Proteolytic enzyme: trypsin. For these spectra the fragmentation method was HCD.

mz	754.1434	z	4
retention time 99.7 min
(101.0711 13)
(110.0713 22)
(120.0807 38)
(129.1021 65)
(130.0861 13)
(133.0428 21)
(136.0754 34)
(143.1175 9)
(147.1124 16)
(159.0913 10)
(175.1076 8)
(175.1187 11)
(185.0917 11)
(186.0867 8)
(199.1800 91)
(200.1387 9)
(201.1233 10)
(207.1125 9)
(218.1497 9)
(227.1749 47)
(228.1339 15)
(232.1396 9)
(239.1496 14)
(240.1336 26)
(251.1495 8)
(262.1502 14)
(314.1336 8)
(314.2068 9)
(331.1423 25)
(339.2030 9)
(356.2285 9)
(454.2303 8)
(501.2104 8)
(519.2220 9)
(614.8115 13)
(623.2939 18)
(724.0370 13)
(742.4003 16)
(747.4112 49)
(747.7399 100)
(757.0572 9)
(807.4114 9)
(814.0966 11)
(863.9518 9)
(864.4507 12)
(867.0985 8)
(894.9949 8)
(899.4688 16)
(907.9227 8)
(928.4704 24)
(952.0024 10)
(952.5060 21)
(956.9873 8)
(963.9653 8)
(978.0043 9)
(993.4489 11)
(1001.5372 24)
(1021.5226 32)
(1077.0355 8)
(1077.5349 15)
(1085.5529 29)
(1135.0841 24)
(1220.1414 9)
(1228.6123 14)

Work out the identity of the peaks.
Imm-Q at 101.0711 | Imm-C(cam) at 133.0428 | y1+ at 175.1187 | a2+ at 199.1800 | b2+ at 227.1749 | y2+ at 262.1502 | int ESP at 314.1336 | b3+ at 314.2068 | int C[Carbamidomethyl]GL at 331.1423 | y11++ at 614.8115 | y19+++ at 724.0370 | y20+++ at 757.0572 | y14++ at 807.4114 | y15++ at 863.9518 | y15++ iso1 at 864.4507 | y23+++ at 867.0985 | y16++ at 928.4704 | y17++ at 978.0043 | y18++ at 1021.5226 | y19-NH3++ at 1077.0355 | y19-NH3++ iso1 at 1077.5349 | y19++ at 1085.5529 | y20++ at 1135.0841 | y22++ at 1220.1414 | y11+ at 1228.6123

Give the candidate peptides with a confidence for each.
LLSTC[Carbamidomethyl]GLVQSVELQEKPDLAESPKESR (prob. 99%)

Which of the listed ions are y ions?
y1, y2, y11, y14, y15, y16, y17, y18, y19, y20, y22 and y23.

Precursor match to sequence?
The error is +0.2 ppm relative to the theoretical m/z of 754.1432.

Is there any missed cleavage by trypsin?
The count is 1, after K24.